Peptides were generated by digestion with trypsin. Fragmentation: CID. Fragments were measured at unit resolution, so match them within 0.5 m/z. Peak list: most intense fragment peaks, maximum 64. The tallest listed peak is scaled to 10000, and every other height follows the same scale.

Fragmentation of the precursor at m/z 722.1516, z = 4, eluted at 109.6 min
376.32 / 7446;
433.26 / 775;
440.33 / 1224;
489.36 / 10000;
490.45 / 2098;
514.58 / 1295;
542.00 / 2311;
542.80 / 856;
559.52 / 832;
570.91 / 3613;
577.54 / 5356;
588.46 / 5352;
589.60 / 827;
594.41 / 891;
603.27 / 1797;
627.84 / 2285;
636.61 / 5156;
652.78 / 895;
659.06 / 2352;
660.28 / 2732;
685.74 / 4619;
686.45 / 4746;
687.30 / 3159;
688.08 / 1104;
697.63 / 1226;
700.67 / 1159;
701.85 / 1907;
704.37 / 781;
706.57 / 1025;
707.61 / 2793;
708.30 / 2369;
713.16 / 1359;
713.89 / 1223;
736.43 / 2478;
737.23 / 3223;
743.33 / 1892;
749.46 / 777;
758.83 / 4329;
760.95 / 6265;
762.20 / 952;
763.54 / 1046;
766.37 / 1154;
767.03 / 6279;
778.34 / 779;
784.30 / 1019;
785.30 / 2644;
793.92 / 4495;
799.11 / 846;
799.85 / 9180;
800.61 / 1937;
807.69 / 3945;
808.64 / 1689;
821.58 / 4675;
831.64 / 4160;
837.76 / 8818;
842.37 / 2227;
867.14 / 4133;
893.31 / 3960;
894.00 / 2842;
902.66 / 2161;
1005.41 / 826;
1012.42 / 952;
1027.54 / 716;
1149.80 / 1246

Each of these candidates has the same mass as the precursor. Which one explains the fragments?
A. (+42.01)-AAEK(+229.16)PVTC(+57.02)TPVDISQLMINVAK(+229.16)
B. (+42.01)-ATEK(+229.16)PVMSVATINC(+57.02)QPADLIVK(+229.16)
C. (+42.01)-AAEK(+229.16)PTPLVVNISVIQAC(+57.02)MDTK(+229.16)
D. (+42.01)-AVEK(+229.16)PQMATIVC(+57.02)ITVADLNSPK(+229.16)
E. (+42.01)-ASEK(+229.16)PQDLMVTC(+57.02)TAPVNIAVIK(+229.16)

E fits best. The b and y ion matches total 4 for A, 8 for B, 4 for C, 3 for D and 21 for E.

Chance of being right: 0.99
Labelled peaks:
mz,ion
376.32,y1
489.36,y2
490.45,y2 isotope
514.58,b7++
542.00,y8++
570.91,b8++
577.54,y9++
588.46,y3
589.60,y3 isotope
636.61,b9++
708.30,y11++
736.43,b11++
749.46,y12-H2O++
758.83,y12++
766.37,b5-H2O
784.30,b5
867.14,b13++
902.66,b14++
1027.54,b7
1149.80,b19++